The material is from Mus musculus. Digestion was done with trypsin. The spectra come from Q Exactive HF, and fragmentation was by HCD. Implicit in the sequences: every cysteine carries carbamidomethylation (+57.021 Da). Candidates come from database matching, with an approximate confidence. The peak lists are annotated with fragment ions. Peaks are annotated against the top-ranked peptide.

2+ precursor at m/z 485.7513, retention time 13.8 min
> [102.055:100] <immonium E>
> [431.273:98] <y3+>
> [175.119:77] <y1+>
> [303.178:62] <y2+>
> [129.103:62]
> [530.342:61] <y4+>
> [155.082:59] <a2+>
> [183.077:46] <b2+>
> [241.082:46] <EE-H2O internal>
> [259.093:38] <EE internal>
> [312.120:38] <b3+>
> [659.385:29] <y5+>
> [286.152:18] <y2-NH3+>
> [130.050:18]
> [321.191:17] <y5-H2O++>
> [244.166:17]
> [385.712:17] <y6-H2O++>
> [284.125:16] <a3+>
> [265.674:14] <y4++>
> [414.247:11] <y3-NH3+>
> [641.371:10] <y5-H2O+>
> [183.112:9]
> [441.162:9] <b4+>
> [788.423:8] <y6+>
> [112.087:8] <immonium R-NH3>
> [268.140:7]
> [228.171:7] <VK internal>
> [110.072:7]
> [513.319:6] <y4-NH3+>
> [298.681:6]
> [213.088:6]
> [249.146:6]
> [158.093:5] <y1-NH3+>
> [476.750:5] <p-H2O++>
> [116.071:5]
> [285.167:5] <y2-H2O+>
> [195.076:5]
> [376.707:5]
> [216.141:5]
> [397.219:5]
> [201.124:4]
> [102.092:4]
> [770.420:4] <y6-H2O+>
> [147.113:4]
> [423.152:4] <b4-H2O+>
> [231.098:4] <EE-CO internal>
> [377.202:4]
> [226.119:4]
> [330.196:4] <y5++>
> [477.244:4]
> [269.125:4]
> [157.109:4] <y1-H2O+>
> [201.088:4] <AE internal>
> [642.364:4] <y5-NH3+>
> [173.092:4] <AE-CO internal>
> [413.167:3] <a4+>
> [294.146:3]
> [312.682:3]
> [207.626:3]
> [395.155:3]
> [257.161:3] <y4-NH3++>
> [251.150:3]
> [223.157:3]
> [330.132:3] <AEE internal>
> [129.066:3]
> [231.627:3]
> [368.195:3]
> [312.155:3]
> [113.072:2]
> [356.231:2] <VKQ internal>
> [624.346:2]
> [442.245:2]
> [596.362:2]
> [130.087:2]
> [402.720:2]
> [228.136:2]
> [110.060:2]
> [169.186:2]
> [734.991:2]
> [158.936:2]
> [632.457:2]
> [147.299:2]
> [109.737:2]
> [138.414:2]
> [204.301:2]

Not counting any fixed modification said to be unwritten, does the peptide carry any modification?
Yes. Reportable: cyclisation to pyroglutamate on the N-terminus.

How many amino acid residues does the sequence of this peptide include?
Length: 8 residues.

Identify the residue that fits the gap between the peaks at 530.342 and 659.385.
The two peaks differ by 129.043; this matches glutamate (E), residue mass 129.043.

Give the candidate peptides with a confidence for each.
[-17.0265]-QAEEVKQR
Chance of being right: 99%
Also possible: none found

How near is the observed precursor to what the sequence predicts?
Calculation gives m/z 485.7513, hence an error of +0.1 ppm.

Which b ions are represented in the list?
b2, b3 and b4.

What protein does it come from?
EF-hand domain-containing protein D2 (Efhd2, Q9D8Y0), residues 221 to 228.